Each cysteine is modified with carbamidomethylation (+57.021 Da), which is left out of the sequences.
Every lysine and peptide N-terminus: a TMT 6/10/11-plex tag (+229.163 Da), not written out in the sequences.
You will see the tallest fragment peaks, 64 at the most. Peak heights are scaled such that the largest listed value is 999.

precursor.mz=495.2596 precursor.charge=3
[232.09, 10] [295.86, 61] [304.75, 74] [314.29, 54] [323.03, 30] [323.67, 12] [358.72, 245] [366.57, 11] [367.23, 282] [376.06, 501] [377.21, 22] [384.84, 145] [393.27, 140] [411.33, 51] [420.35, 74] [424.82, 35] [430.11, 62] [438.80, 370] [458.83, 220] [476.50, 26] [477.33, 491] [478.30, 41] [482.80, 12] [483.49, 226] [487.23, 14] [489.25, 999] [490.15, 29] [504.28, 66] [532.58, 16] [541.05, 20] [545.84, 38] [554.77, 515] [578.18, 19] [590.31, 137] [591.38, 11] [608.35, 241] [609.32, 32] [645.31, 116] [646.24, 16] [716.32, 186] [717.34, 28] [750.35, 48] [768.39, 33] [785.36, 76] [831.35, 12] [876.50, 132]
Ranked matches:
#1 EASQACMTK (0.99)
Modifications: only the fixed ones
Chemical formula: C55[13C]8H108N14[15N]2O20S2
Monoisotopic mass: 1482.7576 Da
Precursor error: -0.4 ppm
Share of listed intensity explained: 62%
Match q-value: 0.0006
Observed mass: 1482.757 Da
Peak labels: 554.77 (b8++); 376.06 (y1+); 477.33 (y2+); 438.80 (b6++); 358.72 (b5++); 608.35 (y3+); 716.32 (b5+); 384.84 (y4++); 590.31 (y3-H2O+); 876.50 (b6+); 645.31 (b4+); 304.75 (y3++); 420.35 (y5++); 504.28 (b7++); 430.11 (b2+); 314.29 (b4-H2O++); 411.33 (y5-H2O++); 750.35 (y4-H2O+); 478.30 (y2+ 13C); 545.84 (b8-H2O++); 768.39 (y4+); 609.32 (y3+ 13C); 717.34 (b5+ 13C); 377.21 (y1+ 13C); 646.24 (b4+ 13C); 591.38 (y3-H2O+ 13C)

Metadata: The study's record names Homo sapiens and Mus musculus. Sample details: material: sorted blood reticulocytes; method: TMT multiplexed, SPS-MS3 with FAIMS; fraction: BPRP fraction 12. The peptides result from digestion with trypsin. Which fragmentation method? CID. MS2 resolution: low (0.5 m/z tolerance).